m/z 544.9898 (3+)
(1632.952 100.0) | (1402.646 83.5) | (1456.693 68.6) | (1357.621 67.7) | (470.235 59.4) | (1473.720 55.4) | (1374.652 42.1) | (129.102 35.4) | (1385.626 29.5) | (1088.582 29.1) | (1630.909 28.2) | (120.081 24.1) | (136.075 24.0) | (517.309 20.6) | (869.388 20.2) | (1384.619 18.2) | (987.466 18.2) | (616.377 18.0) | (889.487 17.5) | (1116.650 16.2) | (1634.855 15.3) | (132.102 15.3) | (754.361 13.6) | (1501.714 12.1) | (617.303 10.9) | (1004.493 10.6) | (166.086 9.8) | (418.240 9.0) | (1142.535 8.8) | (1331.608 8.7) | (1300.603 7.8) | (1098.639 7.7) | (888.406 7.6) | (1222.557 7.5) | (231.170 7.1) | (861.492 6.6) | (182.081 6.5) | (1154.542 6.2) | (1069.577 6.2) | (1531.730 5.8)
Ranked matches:
  ATRLVGSGFKVVVGSR (highly likely, 90%)
Mods: none | Formula: C72H125N23O20 | Bonds covered: 4 of 15 | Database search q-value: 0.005 | From protein: Metalloreductase STEAP3 (STEAP3, Q658P3) | Protein positions: 44-59
Labelled peaks: y4 418.240, y5 517.309, y6 616.377, b9 889.487, b11 1116.650, b11-H2O 1098.639, a9 861.492, prec 1632.952, Imm-F 120.081

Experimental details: Organisms in this study: Homo sapiens and Human immunodeficiency virus 1. Recorded for this sample: strain: CD4.221-C*12:02; material: B lymphoblastoid cells; treatment: HIV-1 NL4-3 infection; genotype: virus wild type; time: 3 days post infection; extract: HLA class I peptides (W6/32 immunoprecipitation); fraction: odd fraction pool. Sample preparation did not include digestion with a protease. Acquisition was done on Q Exactive HF.